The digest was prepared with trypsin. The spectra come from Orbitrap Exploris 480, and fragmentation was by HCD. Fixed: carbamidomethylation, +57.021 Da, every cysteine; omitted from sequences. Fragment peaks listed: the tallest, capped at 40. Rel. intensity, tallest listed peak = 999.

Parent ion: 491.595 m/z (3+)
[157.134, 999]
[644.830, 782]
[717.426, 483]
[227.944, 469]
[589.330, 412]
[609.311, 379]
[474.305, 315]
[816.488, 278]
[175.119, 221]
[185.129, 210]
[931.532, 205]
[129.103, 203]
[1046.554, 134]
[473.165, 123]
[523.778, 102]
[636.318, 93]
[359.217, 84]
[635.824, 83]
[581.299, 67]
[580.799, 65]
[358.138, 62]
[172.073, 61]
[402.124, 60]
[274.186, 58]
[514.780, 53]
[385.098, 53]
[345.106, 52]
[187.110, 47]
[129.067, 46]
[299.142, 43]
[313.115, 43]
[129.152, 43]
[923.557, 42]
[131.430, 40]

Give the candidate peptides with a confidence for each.
AIAGNDDVKDSIVR (0.99)

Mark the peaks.
175.12 y1, 274.19 y2, 474.31 y4, 589.33 y5, 717.43 y6, 359.22 y6²⁺, 816.49 y7, 931.53 y8, 1046.55 y9, 523.78 y9²⁺, 580.80 y10²⁺, 609.31 y11²⁺, 644.83 y12²⁺, 185.13 b2, 635.82 y12-H2O²⁺, 636.32 y12-NH3²⁺, 157.13 a2, 129.07 internal AG, 172.07 internal GN, 345.11 internal NDD, 358.14 internal AGND, 402.12 internal GNDD, 581.30 y10²⁺+i

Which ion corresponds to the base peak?
It is a2 at m/z 157.134: the first 2 residues (AI), charge 1+, minus CO.

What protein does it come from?
Armadillo repeat-containing protein 6 (GW7_11675, G5C5B8, Heterocephalus glaber), residues 320 to 333 (other genes whose proteins hold it: 1).

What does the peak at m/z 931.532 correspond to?
m/z 931.532 is assigned as y8, that is, the last 8 residues (DVKDSIVR), charge 1+.

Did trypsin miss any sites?
Yes, 1: after K9.